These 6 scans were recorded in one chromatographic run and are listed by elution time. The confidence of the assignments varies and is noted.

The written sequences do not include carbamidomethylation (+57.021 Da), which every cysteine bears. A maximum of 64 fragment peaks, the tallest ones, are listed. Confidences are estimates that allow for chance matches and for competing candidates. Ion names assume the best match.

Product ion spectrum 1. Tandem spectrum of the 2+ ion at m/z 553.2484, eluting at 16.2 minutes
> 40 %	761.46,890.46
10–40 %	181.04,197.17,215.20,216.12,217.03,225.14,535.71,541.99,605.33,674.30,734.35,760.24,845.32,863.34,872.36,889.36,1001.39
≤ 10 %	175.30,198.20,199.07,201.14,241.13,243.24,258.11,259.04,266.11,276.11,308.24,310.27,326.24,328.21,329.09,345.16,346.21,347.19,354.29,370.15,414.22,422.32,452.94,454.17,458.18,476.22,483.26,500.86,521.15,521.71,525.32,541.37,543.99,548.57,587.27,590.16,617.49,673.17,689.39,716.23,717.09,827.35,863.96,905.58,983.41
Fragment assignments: 863.34 is y7 | 734.35 is y6 | 215.20 is a2 | 605.33 is y5 | 845.32 is y7-H2O | 225.14 is b2-H2O | 476.22 is y4 | 347.19 is y3 | 716.23 is y6-H2O | 259.04 is y2-NH3 | 258.11 is y2-H2O | 243.24 is b2 | 354.29 is b3-H2O | 276.11 is y2 | 329.09 is y3-H2O | 458.18 is y4-H2O | 587.27 is y5-H2O | 483.26 is b4-H2O
Proposed sequence: ELEEEEAEK (secure)
Precursor error: -0.0 ppm

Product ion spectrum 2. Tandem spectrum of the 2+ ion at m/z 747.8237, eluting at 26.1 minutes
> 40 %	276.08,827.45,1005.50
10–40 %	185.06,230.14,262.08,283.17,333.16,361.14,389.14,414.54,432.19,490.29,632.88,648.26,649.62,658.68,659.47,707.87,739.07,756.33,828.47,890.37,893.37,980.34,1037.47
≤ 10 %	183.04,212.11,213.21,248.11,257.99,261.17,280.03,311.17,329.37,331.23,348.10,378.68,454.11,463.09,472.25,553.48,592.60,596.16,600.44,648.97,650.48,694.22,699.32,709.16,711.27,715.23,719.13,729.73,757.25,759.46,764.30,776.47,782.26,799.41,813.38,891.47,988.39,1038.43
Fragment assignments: 276.08 is b2 | 1005.50 is y9 | 389.14 is b3 | 333.16 is y3 | 890.37 is y8 | 739.07 is parent-H2O++ | 432.19 is y4 | 648.26 is y6 | 361.14 is a3 | 490.29 is b4 | 262.08 is y2 | 248.11 is a2 | 472.25 is b4-H2O | 776.47 is y7 | 257.99 is b2-H2O | 759.46 is y7-NH3 | 891.47 is y8 M+1 | 719.13 is b6 | 988.39 is y9-NH3
Proposed sequence: CDITDNQSEVADK (secure)
Precursor error: +1.6 ppm

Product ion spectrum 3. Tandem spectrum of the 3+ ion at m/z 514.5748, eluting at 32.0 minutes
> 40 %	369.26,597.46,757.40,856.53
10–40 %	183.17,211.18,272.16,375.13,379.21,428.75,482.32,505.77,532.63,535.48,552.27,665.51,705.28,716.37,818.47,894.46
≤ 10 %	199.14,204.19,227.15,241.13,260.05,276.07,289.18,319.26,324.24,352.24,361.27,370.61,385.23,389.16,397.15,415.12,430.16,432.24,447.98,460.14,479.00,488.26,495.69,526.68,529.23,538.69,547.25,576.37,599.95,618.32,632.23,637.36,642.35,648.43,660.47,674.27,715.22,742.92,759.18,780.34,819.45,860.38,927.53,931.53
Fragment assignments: 535.48 is y5 | 665.51 is b6 | 552.27 is b5 | 894.46 is b8 | 447.98 is b8++ | 430.16 is y4-H2O or y8-H2O++ | 319.26 is y3 | 648.43 is y6 | 780.34 is b7 | 204.19 is y2 | 715.22 is y13++ | 352.24 is a3
Proposed sequence: LHEDGIDNLSEDGK (secure)
Precursor error: +1.3 ppm

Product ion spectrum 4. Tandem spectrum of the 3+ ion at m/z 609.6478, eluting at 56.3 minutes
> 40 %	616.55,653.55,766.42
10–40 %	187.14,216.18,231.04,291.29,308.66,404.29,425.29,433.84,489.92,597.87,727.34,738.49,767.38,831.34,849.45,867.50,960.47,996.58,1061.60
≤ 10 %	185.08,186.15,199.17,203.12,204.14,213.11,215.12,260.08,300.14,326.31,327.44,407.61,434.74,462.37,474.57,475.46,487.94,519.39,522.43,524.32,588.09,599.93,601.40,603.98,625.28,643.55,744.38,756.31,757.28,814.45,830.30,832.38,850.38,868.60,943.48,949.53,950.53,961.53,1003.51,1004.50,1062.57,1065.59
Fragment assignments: 616.55 is y6 | 653.55 is b5 | 766.42 is b6 | 831.34 is y8 | 489.92 is b8-H2O++ | 767.38 is b6 M+1 | 867.50 is b7 | 1061.60 is y10 | 727.34 is y7-NH3 | 291.29 is y3 | 308.66 is y6++ | 738.49 is a6 | 996.58 is b8 | 849.45 is b7-H2O | 960.47 is y9 | 187.14 is y2-NH3 or b3-H2O++ | 404.29 is y4 | 832.38 is y8 M+1 | 850.38 is b7-H2O M+1 | 943.48 is y9-NH3 | 522.43 is y10-H2O++ | 961.53 is y9 M+1 | 204.14 is y2 | 519.39 is y5 | 1062.57 is y10 M+1 | 588.09 is y11++ | 744.38 is y7 | 186.15 is y2-H2O | 1065.59 is b9-H2O | 868.60 is b7 M+1
Proposed sequence: RFSVYITESQPDLSGK (secure)
Precursor error: +0.3 ppm

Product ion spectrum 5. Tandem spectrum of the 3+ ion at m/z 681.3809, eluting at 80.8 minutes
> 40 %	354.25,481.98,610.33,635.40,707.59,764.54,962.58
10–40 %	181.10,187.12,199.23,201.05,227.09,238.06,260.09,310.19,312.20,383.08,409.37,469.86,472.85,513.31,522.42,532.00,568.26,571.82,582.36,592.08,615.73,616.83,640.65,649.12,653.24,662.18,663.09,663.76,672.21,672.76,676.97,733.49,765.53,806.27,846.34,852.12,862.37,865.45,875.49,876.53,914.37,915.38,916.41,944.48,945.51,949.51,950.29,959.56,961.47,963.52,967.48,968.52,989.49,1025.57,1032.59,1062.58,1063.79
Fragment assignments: 481.98 is y9++ | 707.59 is y6 | 764.54 is y7 | 962.58 is y9 | 354.25 is y6++ | 610.33 is y5 | 949.51 is b9-H2O | 865.45 is y8 | 967.48 is b9 | 1062.58 is b10-H2O | 963.52 is y9 M+1 | 513.31 is y4 | 522.42 is b5 | 310.19 is b3 | 968.52 is b9 M+1 | 409.37 is b4 | 532.00 is b10-H2O++
Proposed sequence: VPIVIQDDSLPTGPPPQIR (secure)
Precursor error: +0.0 ppm

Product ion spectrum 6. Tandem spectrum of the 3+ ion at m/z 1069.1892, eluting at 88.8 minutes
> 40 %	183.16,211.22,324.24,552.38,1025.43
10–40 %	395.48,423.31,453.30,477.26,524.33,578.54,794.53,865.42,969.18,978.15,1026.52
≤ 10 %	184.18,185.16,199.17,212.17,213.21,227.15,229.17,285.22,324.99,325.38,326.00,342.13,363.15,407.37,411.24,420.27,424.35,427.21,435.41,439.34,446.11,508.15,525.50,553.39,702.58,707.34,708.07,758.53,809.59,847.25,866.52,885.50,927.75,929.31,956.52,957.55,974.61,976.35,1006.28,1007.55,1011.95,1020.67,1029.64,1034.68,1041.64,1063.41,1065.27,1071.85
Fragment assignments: 183.16 is y3++ | 1025.43 is b19++ | 578.54 is y6 | 969.18 is b8 | 974.61 is b18++
Proposed sequence: MQLYSSVCTHYPAGTPGPTAAAPPATAAAAFK (uncertain)

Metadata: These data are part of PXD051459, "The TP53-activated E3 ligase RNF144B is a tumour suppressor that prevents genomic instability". This sample is of Mus musculus origin. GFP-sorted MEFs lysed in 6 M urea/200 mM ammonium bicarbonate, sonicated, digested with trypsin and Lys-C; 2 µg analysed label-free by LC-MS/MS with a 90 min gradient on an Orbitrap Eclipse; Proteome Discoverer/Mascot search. Conditions of this sample: material: oncogene-expressing (E1A, HRas G12V) mouse embryonic fibroblasts; genotype: control shRNA (Renilla); medium: DMEM with 10% FBS. The proteins underwent trypsin digestion. Spectra from Orbitrap Eclipse, fragmentation method HCD. Expect fragment mass errors of up to 0.5 m/z.